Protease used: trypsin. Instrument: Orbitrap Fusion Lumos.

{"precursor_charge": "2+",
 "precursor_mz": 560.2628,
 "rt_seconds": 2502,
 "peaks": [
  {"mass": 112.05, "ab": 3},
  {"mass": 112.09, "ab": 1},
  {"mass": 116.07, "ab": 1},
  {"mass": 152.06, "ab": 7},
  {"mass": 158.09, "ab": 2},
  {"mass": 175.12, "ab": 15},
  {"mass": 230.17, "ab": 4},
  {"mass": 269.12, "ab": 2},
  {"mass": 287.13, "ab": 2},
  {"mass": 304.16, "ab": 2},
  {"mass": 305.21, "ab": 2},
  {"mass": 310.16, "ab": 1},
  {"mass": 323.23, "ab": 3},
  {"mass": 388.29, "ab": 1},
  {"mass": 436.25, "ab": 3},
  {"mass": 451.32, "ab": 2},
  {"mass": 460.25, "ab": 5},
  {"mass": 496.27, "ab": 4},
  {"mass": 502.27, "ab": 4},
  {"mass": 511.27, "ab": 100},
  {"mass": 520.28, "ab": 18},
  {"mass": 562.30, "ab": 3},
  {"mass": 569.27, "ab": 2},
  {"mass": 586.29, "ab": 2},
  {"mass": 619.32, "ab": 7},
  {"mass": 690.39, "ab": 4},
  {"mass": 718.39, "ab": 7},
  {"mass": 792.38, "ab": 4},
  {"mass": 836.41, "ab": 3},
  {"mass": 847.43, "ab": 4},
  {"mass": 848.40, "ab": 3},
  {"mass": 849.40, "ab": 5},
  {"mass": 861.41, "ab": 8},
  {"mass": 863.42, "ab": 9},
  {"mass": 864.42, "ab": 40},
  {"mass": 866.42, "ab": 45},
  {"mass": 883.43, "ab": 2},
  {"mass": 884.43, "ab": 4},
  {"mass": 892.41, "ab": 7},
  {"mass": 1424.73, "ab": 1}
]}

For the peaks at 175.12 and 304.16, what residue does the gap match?
A gap of 129.04 fits glutamate (E), residue mass 129.04.

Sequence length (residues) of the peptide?
7 residues long.

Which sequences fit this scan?
(tmtpro)-MGS(ph)GVER 0.99

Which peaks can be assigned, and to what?
175.12 y1, 304.16 y2, 460.25 y4, 436.25 b1, 158.09 y1-NH3, 287.13 y2-NH3, 586.29 y6-H3PO4, 562.30 b3-H3PO4, 619.32 b4-H3PO4, 718.39 b5-H3PO4, 847.43 b6-H3PO4, 511.27 precursor-H3PO4 2+, 112.09 Imm-R-NH3, 305.21 cleaved tag

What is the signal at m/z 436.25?
m/z 436.25 represents b1, namely the first residue (M), charge 1+.